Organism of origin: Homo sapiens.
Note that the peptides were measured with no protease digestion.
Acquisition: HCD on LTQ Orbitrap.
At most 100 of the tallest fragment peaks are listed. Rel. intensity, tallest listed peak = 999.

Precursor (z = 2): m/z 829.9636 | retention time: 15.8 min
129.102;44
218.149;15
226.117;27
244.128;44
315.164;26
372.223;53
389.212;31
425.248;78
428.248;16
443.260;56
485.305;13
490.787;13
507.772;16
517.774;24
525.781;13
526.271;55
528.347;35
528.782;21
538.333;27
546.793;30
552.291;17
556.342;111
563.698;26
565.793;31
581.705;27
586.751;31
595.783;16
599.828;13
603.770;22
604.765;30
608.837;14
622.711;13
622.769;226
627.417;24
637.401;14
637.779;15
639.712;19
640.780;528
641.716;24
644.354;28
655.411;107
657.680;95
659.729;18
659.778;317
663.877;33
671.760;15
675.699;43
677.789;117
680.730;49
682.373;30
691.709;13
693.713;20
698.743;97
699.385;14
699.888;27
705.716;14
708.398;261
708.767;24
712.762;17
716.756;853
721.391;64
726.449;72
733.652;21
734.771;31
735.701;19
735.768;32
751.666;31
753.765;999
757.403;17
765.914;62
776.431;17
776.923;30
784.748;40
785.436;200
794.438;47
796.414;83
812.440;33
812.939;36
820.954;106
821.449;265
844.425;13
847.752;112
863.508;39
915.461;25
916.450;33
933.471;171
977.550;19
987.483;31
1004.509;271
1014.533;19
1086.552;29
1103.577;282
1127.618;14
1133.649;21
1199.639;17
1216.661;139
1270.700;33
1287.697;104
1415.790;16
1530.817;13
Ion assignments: 218.149: y2 | 226.117: b2-H2O | 244.128: b2 | 315.164: y3-NH3 | 372.223: b3 | 389.212: y4 | 425.248: b4-H2O | 428.248: internal DKAI | 443.260: b4 | 526.271: y5 | 528.347: a5 | 538.333: b5-H2O | 552.291: y10++ | 556.342: b5 | 608.837: y11++ | 627.417: a6 | 637.401: b6-H2O | 644.354: y12++ | 655.411: b6 | 682.373: y6 | 699.888: y13-NH3++ | 708.398: y13++ | 721.391: b13++ | 726.449: b7 | 757.403: y14-NH3++ | 765.914: y14++ | 776.431: b14-H2O++ | 776.923: b14-NH3++ | 785.436: b14++ | 796.414: y7 | 820.954: prec-H2O++ | 821.449: prec-NH3++ | 863.508: b8 | 916.450: y8-NH3 | 933.471: y8 | 977.550: b9 | 987.483: y9-NH3 | 1004.509: y9 | 1086.552: y10-NH3 | 1103.577: y10 | 1133.649: b10 | 1199.639: y11-NH3 | 1216.661: y11 | 1270.700: b11 | 1287.697: y12 | 1415.790: y13 | 1530.817: y14
Match: KDKAIVAHNRHGNKA (prob. 99%)
Modifications: none; Molecular formula: C70H119N27O20; Theoretical neutral mass: 1657.9125 Da; Mass error: +0.1 ppm; Share of listed intensity explained: 42%; Backbone bonds with an ion: 13 of 14; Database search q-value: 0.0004; Source protein: Platelet endothelial cell adhesion molecule (PECAM1, P16284); Residues: 274-288; Protein's organism: Homo sapiens